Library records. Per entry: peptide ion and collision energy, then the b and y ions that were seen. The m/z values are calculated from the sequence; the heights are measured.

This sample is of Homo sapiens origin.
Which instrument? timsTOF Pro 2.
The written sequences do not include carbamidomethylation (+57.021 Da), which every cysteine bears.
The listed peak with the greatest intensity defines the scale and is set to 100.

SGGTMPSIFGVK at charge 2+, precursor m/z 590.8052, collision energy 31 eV
303.130 46 b4
303.203 23 y3
434.170 30 b5
450.271 42 y4
531.223 30 b6
563.355 43 y5
650.387 29 y6
747.440 100 y7
878.480 45 y8
979.528 19 y9
1034.498 13 b11
1036.550 19 y10
1093.571 14 y11

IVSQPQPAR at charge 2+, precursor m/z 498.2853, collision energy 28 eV
213.160 17 b2
300.192 9 b3
343.209 14 y3
428.250 14 b4
471.267 11 y4
568.320 100 y5
653.362 6 b6
696.379 18 y6
783.411 96 y7
882.479 21 y8

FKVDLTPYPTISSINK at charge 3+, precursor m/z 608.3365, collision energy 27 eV
430.248 17 y8^2
482.761 18 b8^2
548.304 18 y5
560.306 15 y10^2
581.811 3 b10^2
603.350 3 b5
661.388 23 y6
704.398 13 b6
762.436 6 y7
801.451 10 b7
838.467 100 y15^2
859.488 12 y8
964.514 2 b8
1162.614 5 b10

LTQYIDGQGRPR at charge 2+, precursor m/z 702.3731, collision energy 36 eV
272.172 38 y2
343.198 27 b3
506.261 84 b4
613.353 37 y5
670.374 100 y6
734.372 48 b6
785.401 47 y7
898.485 31 y8
976.473 23 b9
1061.549 16 y9
1132.575 18 b10
1189.607 32 y10
1229.627 18 b11

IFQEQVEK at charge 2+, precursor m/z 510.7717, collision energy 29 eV
261.160 9 b2
276.155 7 y2
375.224 6 y3
389.218 14 b3
503.282 7 y4
518.261 9 b4
632.325 43 y5
646.320 12 b5
745.388 5 b6
760.384 100 y6
874.430 7 b7
907.452 55 y7